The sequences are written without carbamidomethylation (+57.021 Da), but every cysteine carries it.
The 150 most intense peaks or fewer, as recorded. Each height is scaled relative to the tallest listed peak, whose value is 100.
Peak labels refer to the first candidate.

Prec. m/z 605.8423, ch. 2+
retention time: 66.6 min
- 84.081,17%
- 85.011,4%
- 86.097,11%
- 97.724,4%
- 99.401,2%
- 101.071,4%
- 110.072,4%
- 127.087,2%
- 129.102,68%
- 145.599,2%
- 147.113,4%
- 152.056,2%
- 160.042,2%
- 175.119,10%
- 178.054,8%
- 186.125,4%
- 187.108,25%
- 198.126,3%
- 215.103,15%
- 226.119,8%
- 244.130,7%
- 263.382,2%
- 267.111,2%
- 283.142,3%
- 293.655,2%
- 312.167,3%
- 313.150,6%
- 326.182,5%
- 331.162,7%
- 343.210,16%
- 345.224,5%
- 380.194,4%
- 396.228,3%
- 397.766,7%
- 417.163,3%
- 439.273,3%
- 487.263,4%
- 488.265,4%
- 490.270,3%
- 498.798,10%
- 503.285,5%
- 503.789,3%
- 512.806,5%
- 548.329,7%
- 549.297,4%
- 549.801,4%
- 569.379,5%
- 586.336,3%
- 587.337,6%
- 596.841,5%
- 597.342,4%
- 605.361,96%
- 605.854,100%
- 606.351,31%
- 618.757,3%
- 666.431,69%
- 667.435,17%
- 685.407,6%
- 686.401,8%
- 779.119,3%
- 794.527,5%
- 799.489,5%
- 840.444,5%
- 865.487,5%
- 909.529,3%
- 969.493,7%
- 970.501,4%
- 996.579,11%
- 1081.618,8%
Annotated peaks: y1 (175.119) | y3 (343.210) | y5 (569.379) | y6 (666.431) | y7 (794.527) | y7++ (397.766) | y9 (996.579) | y9++ (498.798) | y10++ (548.329) | b2 (215.103) | b4 (417.163) | y3-NH3 (326.182) | y4-NH3 (439.273) | b6-NH3++ (313.150) | a2 (187.108) | parent-H2O++ (596.841) | int DK (244.130) | int SDK (331.162) | imm(K-NH3) (84.081) | imm(L/I) (86.097) | parent-H2O++ iso1 (597.342) | y6 iso1 (667.435)
Putative peptide: DVSDKPLIPAR - 99%
Modified residues: none | Molecular formula: C53H91N15O17 | Calculated monoisotopic mass: 1209.6717 Da | Precursor error: -1.4 ppm | Cleavages seen: 7 of 10 | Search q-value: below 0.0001 | Source protein: Probable quinol oxidase subunit 2 (qoxA, Q99V36) | Taxon: Staphylococcus aureus | Neutral mass: 1209.670 Da | Residues the ladder does not order: S3-D4, P9-A10

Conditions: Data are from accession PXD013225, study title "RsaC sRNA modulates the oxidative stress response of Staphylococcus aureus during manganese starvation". The biological material was derived from Staphylococcus aureus. Cytoplasmic protein extracts from cells grown 6 h, trypsin digestion, label-free spectral count nanoLC-MS/MS (TripleTOF 5600 or Q Exactive), in triplicate. Sample details: material: cytoplasmic proteins; method: label-free nanoLC-MS/MS. Protease: trypsin.